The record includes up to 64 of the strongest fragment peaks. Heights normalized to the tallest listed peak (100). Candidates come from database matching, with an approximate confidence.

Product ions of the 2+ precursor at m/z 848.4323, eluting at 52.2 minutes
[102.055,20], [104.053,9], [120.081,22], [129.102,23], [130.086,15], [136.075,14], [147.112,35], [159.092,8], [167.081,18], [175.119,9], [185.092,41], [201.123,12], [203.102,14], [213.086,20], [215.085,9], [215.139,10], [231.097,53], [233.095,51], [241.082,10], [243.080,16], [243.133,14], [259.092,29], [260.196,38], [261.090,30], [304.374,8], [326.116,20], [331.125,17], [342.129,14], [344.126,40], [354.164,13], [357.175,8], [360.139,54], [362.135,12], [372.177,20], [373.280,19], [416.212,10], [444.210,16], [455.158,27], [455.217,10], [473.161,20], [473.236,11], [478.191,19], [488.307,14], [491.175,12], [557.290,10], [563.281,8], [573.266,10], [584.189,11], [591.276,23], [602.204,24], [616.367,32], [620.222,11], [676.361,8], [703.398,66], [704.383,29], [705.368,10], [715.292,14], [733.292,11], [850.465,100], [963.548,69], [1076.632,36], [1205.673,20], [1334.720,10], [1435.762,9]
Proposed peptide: EMTEELLFSGADIIK (almost certain, 99%)
Formula: C75H122N16O26S; Monoisotopic mass: 1694.8437 Da; Intensity explained: 72%; Bond coverage: 12 of 14; Precursor neutral mass: 1694.850 Da
Fragment annotation: 102.055 (a1+), 104.053 (imm(M)), 120.081 (imm(F)), 129.102 (y1-H2O+), 130.086 (y1-NH3+), 147.112 (y1+), 203.102 (int TE-CO), 213.086 (int TE-H2O), 215.139 (int EL-CO), 231.097 (int TE), 233.095 (a2+), 241.082 (int EE-H2O), 243.080 (b2-H2O+), 243.133 (int EL), 259.092 (int EE), 260.196 (y2+), 261.090 (b2+), 331.125 (int SGAD), 342.129 (int TEE-H2O), 344.126 (b3-H2O+), 354.164 (int EEL-H2O), 357.175 (int GADI), 360.139 (int TEE), 362.135 (b3+), 372.177 (int EEL), 373.280 (y3+), 488.307 (y4+), 491.175 (b4+), 616.367 (y6+), 620.222 (b5+), 703.398 (y7+), 715.292 (b6-H2O+), 850.465 (y8+), 963.548 (y9+), 1076.632 (y10+), 1205.673 (y11+), 1334.720 (y12+), 1435.762 (y13+)

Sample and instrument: organism=Prorocentrum donghaiense. Sample conditions: material: cells (field phytoplankton); setting: coastal sea, dinoflagellate bloom area; extract: tryptic peptides, high-pH reversed-phase fraction. Protease: trypsin. The peptide ions were fragmented by HCD; the mass spectrometer was Q Exactive HF.